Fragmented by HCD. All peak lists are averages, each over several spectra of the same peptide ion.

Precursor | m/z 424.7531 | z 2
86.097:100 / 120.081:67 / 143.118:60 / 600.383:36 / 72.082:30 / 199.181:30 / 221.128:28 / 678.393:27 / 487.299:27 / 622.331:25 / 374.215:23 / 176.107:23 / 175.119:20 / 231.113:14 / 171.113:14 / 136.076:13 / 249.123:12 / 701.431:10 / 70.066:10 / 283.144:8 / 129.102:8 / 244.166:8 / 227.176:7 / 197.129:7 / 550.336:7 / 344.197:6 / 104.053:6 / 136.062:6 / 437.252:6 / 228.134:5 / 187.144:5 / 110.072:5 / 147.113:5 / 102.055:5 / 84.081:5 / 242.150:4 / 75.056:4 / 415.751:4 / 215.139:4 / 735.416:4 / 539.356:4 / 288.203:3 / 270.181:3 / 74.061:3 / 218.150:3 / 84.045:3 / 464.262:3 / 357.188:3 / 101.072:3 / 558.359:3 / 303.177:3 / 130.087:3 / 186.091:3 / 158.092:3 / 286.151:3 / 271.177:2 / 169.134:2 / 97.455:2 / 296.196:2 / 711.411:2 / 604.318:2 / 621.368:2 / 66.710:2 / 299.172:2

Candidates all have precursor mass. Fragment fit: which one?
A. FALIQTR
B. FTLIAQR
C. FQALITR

The peptide is FTLIAQR (B).

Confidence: 0.99
Fragment ions:
74.06,T immonium
84.05,Q-NH3 immonium
86.10,L/I immonium
101.07,Q immonium
120.08,F immonium
158.09,y1-NH3
175.12,y1
187.14,internal-TL-CO
197.13,internal-TL-H2O
199.18,internal-LI-CO
215.14,internal-TL
221.13,a2
227.18,internal-LI
231.11,b2-H2O
249.12,b2
286.15,y2-NH3
303.18,y2
344.20,b3-H2O
357.19,y3-NH3
374.22,y3
415.75,precursor-H2O(2+)
487.30,y4
600.38,y5
701.43,y6